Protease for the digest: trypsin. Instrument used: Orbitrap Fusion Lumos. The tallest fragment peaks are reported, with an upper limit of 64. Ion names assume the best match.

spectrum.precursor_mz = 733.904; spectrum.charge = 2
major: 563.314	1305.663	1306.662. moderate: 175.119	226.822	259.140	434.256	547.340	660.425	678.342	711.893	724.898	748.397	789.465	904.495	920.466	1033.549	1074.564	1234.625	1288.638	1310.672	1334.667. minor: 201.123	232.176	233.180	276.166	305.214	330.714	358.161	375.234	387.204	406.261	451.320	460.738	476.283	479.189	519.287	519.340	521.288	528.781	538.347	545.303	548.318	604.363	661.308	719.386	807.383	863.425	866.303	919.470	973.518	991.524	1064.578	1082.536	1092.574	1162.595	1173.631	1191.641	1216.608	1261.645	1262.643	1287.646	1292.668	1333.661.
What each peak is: 175.119 [y1+ +R], 276.166 [y2+ +T], 375.234 [y3+ +V], 476.283 [y4+ +T], 563.314 [y5+ +S], 678.342 [y6+ +D], 807.383 [y7+ +Q[+0.9840]], 920.466 [y8+ +L], 460.738 [y8++], 1033.549 [y9+ +I], 434.256 [b1+ +[+304.2071]-E], 547.340 [b2+ +I], 660.425 [b3+ +L], 789.465 [b4+ +Q[+0.9840]], 904.495 [b5+ +D], 991.524 [b6+ +S], 1092.574 [b7+ +T], 1191.641 [b8+ +V], 259.140 [y2-NH3+], 545.303 [y5-H2O+], 661.308 [y6-NH3+], 973.518 [b6-H2O+], 1074.564 [b7-H2O+], 1173.631 [b8-H2O+], 406.261 [a1+], 519.340 [a2+], 1064.578 [a7+], 724.898 [precursor-H2O++], 201.123 [int. TV], 358.161 [int. LQ[+0.9840]D], 305.214 [whole tag]
Sequence: [+304.2071]-EILQ[+0.9840]DSTVTR, probability 0.99
PTMs: a TMTpro tag on the N-terminus and deamidation on Q4
Molecular formula: C56[13C]7H108N14[15N]2O23
Bonds covered: 9 of 9
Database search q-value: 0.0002
Observed mass: 1465.793 Da
Residues the ladder does not order: none